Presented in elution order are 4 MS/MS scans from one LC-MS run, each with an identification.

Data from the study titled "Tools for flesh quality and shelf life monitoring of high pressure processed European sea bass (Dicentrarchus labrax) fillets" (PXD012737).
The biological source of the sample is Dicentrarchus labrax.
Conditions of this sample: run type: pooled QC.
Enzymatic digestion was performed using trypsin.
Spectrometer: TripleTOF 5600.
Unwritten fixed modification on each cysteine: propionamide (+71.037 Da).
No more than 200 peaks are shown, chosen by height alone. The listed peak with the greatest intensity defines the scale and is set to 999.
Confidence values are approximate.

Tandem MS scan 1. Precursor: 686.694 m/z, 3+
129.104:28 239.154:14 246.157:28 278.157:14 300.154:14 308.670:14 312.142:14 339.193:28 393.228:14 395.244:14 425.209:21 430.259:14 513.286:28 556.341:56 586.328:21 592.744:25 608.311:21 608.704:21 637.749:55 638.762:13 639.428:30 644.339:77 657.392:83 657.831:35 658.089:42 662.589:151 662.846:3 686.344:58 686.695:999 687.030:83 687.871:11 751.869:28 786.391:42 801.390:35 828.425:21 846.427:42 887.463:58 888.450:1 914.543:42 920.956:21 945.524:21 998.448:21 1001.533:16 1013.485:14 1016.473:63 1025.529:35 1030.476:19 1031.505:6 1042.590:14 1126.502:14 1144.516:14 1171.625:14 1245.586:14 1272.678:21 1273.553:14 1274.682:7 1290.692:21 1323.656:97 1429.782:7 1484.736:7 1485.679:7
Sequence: IRDQMAATEQEKTPLQAK, probable, 90%
PTMs: none
Identified fragments:
* 556.341 = y5
* 657.392 = y6 +T
* 914.543 = y8 +EK
* 1042.590 = y9 +Q
* 1171.625 = y10 +E
* 586.328 = y10 2+
* 1272.678 = y11 +T
* 513.286 = b4
* 786.391 = b7 +MAA
* 1016.473 = b9 +TE
* 751.869 = b13 2+
* 920.956 = b16 2+ +PLQ
* 129.104 = y1-H2O
* 828.425 = y15-H2O 2+
* 1484.736 = b13-H2O
* 1485.679 = b13-NH3
* 686.695 = prec 3+
* 687.030 = prec 3+ iso1

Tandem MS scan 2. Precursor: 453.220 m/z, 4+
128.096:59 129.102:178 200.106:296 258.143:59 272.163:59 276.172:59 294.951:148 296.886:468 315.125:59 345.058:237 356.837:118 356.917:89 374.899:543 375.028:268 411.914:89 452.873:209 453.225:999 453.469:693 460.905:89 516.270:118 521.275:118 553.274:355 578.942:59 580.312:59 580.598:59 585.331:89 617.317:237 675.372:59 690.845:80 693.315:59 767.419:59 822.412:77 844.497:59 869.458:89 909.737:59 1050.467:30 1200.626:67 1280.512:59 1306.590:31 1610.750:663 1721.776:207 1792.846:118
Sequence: AQDDFKEQAAM(ox)VERR, probable, 90%
PTMs: oxidation on M11
Identified fragments:
* 553.274 = y9 2+
* 617.317 = y10 2+ +K
* 690.845 = y11 2+ +F
* 460.905 = y11 3+
* 1610.750 = y13 +DD
* 200.106 = b2 +AQ
* 315.125 = b3 +D
* 521.275 = y9-CH4SO 2+
* 1721.776 = y14-NH3

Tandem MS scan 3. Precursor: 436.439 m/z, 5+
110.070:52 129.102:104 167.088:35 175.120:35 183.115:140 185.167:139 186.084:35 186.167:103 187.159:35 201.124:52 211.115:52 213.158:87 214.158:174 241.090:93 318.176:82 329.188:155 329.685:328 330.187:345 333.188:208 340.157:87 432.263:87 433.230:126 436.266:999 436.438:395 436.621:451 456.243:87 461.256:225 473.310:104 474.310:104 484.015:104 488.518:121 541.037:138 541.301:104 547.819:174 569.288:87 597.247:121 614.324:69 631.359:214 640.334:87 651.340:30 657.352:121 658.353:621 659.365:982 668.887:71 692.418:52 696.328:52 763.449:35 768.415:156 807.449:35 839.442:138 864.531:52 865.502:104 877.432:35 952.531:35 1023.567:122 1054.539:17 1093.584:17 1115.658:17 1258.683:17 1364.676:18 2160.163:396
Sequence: QVEEEVKAKNALAHGLQSAR, probable, 90%
PTMs: none
Identified fragments:
* 175.120 = y1 +R
* 333.188 = y3 +SA
* 461.256 = y4 +Q
* 631.359 = y6 +GL
* 768.415 = y7 +H
* 839.442 = y8 +A
* 952.531 = y9 +L
* 318.176 = y9 3+
* 1023.567 = y10 +A
* 668.887 = y13 2+ +AKN
* 614.324 = y6-NH3
* 340.157 = b3-NH3
* 597.247 = b5-H2O
* 696.328 = b6-H2O
* 569.288 = b10-H2O 2+
* 329.188 = a3
* 436.438 = prec 5+
* 110.070 = H immonium

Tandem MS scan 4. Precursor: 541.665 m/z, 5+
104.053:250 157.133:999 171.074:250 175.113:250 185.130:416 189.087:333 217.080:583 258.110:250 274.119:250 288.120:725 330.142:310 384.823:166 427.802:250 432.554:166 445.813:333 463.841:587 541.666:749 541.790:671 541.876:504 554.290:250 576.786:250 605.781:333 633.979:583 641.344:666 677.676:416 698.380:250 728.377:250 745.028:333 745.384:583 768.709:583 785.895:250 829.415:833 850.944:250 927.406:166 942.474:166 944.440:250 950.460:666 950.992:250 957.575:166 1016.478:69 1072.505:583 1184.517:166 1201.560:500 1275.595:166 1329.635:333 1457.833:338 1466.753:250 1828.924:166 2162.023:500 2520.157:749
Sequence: AITDAAMMAEELKKEQDTSSHLER, confident, 99%
PTMs: none
Identified fragments:
* 641.344 = y5
* 728.377 = y6 +S
* 829.415 = y7 +T
* 944.440 = y8 +D
* 1072.505 = y9 +Q
* 1201.560 = y10 +E
* 1329.635 = y11 +K
* 1828.924 = y15
* 950.460 = y16 2+ +A
* 633.979 = y16 3+
* 677.676 = y17 3+ +M
* 2162.023 = y18 +M
* 745.028 = y19 3+ +A
* 768.709 = y20 3+ +A
* 2520.157 = y22 +TD
* 185.130 = b2 +AI
* 927.406 = y8-NH3
* 1184.517 = y10-NH3
* 157.133 = a2
* 541.666 = prec 5+
* 189.087 = int(TS)
* 258.110 = int(EQ)
* 288.120 = int(TDA)
* 104.053 = M immonium